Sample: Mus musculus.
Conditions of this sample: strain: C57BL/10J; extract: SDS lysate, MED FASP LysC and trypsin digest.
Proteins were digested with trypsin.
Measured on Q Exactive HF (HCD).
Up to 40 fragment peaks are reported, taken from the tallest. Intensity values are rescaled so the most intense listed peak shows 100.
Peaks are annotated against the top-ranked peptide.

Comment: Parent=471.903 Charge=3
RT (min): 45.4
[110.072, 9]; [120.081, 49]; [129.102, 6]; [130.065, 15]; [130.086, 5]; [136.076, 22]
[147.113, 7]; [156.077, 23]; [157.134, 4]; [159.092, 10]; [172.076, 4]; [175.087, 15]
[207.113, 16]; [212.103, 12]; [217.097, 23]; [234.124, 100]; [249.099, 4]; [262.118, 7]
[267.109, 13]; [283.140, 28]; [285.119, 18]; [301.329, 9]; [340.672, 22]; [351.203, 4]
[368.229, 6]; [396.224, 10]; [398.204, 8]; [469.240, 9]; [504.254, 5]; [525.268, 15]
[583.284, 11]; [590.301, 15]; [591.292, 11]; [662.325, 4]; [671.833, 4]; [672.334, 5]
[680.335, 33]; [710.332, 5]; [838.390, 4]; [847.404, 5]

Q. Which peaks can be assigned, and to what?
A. {"147.113": "y(1)", "504.254": "y(4)", "591.292": "y(5)", "590.301": "y(10)^2+", "671.833": "y(11)^2+", "710.332": "b(6)", "129.102": "y(1)-H2O", "130.086": "y(1)-NH3", "217.097": "b(2)-H2O", "207.113": "a(2)", "136.076": "Imm-Y", "159.092": "Imm-W", "672.334": "y(11)^2+ M+1"}

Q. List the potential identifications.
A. AYMRTSISGNWK
Match confidence: 0.99
Competing matches: -

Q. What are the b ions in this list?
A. b6.

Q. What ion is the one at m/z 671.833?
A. At m/z 671.833: y(11)^2+, corresponding to the last 11 residues (YMRTSISGNWK), charge 2+.

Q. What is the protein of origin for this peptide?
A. Synapsin-2 (Syn2, Q64332), residues 326 to 337 (not unique: other genes encoding it, 1).